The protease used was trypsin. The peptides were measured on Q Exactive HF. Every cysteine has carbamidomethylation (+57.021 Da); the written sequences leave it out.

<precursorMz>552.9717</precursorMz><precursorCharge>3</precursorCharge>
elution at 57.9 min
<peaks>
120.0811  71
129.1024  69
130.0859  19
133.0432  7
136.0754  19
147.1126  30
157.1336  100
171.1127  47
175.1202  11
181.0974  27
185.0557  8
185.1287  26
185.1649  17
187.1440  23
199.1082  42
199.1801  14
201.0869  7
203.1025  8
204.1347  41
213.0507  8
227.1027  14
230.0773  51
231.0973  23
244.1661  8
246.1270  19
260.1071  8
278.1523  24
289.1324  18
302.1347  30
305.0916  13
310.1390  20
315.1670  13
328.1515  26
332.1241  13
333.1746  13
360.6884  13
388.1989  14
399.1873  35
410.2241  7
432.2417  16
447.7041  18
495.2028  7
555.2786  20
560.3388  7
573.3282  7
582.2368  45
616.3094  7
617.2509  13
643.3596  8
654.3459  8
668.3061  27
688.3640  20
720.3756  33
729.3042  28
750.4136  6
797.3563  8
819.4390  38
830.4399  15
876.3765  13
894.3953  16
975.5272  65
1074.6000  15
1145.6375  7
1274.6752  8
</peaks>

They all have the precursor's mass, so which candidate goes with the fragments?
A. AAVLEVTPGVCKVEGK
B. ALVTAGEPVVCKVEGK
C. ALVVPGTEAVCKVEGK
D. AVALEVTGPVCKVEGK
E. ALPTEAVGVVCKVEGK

ALPTEAVGVVCKVEGK, choice E.

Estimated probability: 99%
Marked peaks: 129.1024 is y1-18, 130.0859 is y1-17, 133.0432 is immonium C(cam), 147.1126 is y1, 157.1336 is a2, 185.1287 is b2, 204.1347 is y2, 302.1347 is internal TEA, 310.1390 is internal PTE-18, 315.1670 is y3-18, 328.1515 is internal PTE, 333.1746 is y3, 360.6884 is y6^2, 388.1989 is internal VCK, 399.1873 is internal PTEA, 410.2241 is y7^2, 432.2417 is y4, 555.2786 is internal PTEAVG, 560.3388 is y5, 573.3282 is y11^2, 654.3459 is b13-17^2, 688.3640 is y13^2, 720.3756 is y6, 819.4390 is y7, 975.5272 is y9, 1074.6000 is y10, 1145.6375 is y11, 1274.6752 is y12